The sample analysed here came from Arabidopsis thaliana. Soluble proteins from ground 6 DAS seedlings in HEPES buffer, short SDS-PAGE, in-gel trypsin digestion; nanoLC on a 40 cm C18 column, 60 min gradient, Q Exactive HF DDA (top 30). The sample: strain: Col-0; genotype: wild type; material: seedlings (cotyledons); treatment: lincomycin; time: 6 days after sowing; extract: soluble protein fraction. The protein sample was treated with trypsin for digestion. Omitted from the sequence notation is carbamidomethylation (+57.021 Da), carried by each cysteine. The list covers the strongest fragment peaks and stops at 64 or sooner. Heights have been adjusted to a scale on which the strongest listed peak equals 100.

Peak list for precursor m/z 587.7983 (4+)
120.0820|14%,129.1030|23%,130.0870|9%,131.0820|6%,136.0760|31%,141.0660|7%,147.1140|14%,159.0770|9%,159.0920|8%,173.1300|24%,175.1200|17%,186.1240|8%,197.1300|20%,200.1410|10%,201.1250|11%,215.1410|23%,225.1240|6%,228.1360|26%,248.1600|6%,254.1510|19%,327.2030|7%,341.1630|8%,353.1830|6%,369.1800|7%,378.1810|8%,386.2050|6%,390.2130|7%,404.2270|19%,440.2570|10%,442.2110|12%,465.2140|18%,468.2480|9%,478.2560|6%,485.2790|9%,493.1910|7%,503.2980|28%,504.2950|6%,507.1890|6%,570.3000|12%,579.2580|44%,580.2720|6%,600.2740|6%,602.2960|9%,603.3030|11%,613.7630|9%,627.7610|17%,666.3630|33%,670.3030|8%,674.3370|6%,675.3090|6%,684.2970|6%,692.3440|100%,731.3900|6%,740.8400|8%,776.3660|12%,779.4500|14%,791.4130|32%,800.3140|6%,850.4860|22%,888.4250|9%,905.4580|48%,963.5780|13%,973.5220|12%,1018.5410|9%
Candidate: ELQSECGHHGHILALYVQTR - 90%
Elemental formula: C101H158N32O31S | Precursor mass error: +6.4 ppm | Intensity explained: 28% | Bond coverage: 7 of 19 | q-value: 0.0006 | Precursor neutral mass: 2347.164 Da
Peaks accounted for:
120.0820|14% <n/a>,129.1030|23% <n/a>,130.0870|9% <n/a>,131.0820|6% <n/a>,136.0760|31% <imm. Y>,141.0660|7% <n/a>,147.1140|14% <n/a>,159.0770|9% <n/a>,159.0920|8% <n/a>,173.1300|24% <n/a>,175.1200|17% <y1>,186.1240|8% <n/a>,197.1300|20% <n/a>,200.1410|10% <n/a>,201.1250|11% <n/a>,215.1410|23% <a2>,225.1240|6% <b2-H2O>,228.1360|26% <n/a>,248.1600|6% <n/a>,254.1510|19% <n/a>,327.2030|7% <n/a>,341.1630|8% <n/a>,353.1830|6% <b3-H2O>,369.1800|7% <n/a>,378.1810|8% <n/a>,386.2050|6% <n/a>,390.2130|7% <n/a>,404.2270|19% <y3>,440.2570|10% <n/a>,442.2110|12% <n/a>,465.2140|18% <n/a>,468.2480|9% <n/a>,478.2560|6% <n/a>,485.2790|9% <y4-H2O>,493.1910|7% <n/a>,503.2980|28% <y4>,504.2950|6% <n/a>,507.1890|6% <n/a>,570.3000|12% <n/a>,579.2580|44% <n/a>,580.2720|6% <n/a>,600.2740|6% <n/a>,602.2960|9% <n/a>,603.3030|11% <n/a>,613.7630|9% <n/a>,627.7610|17% <b11-H2O^2>,666.3630|33% <y5>,670.3030|8% <n/a>,674.3370|6% <n/a>,675.3090|6% <n/a>,684.2970|6% <b12-H2O^2>,692.3440|100% <n/a>,731.3900|6% <n/a>,740.8400|8% <b13-H2O^2>,776.3660|12% <b14-H2O^2>,779.4500|14% <y6>,791.4130|32% <n/a>,800.3140|6% <n/a>,850.4860|22% <y7>,888.4250|9% <n/a>,905.4580|48% <n/a>,963.5780|13% <y8>,973.5220|12% <n/a>,1018.5410|9% <n/a>